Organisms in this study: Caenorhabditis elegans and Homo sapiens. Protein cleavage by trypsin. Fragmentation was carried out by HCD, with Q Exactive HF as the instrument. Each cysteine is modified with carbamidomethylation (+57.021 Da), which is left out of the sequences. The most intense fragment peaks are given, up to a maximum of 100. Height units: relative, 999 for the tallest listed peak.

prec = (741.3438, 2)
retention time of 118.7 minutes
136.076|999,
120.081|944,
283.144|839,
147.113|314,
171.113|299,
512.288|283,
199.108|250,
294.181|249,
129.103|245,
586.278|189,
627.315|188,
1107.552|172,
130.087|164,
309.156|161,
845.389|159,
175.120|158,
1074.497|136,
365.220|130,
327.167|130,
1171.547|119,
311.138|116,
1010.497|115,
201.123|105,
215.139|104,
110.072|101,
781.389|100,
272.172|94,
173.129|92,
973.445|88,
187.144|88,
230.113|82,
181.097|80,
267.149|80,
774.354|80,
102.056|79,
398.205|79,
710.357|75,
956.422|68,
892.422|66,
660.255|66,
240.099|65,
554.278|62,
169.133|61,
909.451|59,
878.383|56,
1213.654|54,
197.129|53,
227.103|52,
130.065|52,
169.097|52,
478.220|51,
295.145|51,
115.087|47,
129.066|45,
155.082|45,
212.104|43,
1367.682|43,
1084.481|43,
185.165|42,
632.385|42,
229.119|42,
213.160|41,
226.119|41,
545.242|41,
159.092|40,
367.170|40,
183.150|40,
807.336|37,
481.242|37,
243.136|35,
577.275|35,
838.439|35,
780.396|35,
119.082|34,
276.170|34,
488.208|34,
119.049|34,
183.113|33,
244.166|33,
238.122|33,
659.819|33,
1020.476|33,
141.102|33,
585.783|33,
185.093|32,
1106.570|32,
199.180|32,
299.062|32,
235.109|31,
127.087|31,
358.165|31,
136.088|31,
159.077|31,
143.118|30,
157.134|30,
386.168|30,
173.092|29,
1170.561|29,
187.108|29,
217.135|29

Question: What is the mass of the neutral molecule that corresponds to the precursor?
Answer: 1480.673 Da, i.e. (m/z − 1.00728) × 2.

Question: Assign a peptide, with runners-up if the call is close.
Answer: YFPTQAM[Oxidation]N[Deamidated]FAFK
Reliability: confident
Other possibilities: nothing close

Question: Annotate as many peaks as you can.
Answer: 120.081 F immonium | 129.103 y1-H2O+ | 130.087 y1-NH3+ | 136.076 Y immonium | 147.113 y1+ | 171.113 int(PT-CO) | 181.097 int(PT-H2O) | 199.108 int(PT) | 212.104 int(TQ-H2O) | 230.113 int(TQ) | 276.170 y2-H2O+ | 283.144 a2+ | 294.181 y2+ | 309.156 int(PTQ-H2O) | 311.138 b2+ | 327.167 int(PTQ) | 365.220 y3+ | 398.205 int(PTQA) | 512.288 y4+ | 545.242 int(PTQAM[Oxidation]) | 554.278 y10-CH4SO++ | 577.275 y10-H2O++ | 586.278 y10++ | 627.315 y5+ | 659.819 y11++ | 710.357 y6-CH4SO+ | 774.354 y6+ | 781.389 y7-CH4SO+ | 845.389 y7+ | 909.451 y8-CH4SO+ | 956.422 y8-NH3+ | 973.445 y8+ | 1010.497 y9-CH4SO+ | 1074.497 y9+ | 1107.552 y10-CH4SO+ | 1171.547 y10+

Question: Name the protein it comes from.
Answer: ADP/ATP translocase (Q17407, Caenorhabditis elegans), residues 85 to 96; it is shared, with other genes numbering 1.

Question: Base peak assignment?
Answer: m/z 136.076 is due to Y immonium, that is, the immonium ion of tyrosine.

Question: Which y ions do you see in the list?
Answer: y1, y2, y3, y4, y5, y6, y7, y8, y9, y10 and y11.